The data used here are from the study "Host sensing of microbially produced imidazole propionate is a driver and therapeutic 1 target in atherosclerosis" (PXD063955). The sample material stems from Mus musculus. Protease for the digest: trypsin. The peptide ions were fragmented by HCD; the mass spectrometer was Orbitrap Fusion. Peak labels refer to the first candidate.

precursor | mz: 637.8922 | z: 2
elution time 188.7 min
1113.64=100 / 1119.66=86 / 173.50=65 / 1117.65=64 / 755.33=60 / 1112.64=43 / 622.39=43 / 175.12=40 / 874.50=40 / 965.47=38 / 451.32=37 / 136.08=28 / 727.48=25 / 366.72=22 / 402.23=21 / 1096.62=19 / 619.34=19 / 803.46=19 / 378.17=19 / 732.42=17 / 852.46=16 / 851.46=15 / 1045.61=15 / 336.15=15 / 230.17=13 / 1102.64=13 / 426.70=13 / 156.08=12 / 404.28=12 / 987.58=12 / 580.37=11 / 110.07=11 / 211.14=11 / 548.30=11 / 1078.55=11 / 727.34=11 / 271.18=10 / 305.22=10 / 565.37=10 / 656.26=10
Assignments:
175.12  y1 +R
727.48  y7
548.30  b2 +(tmtpro)-NE
619.34  b3 +A
732.42  b4 +L
803.46  b5 +A
874.50  b6 +A
987.58  b7 +L
271.18  y2-NH3
305.22  intact tag
Ranked matches:
- (tmtpro)-NEALAALLR: high, 99%
Mods: a TMTpro tag on the N-terminus
Precursor mass error: +1.5 ppm
Share of listed intensity explained: 19%
Bonds covered: 7 of 8
Taxon: Mus musculus
Measured neutral mass: 1273.770 Da
Order not fixed by the main ion series: N1-E2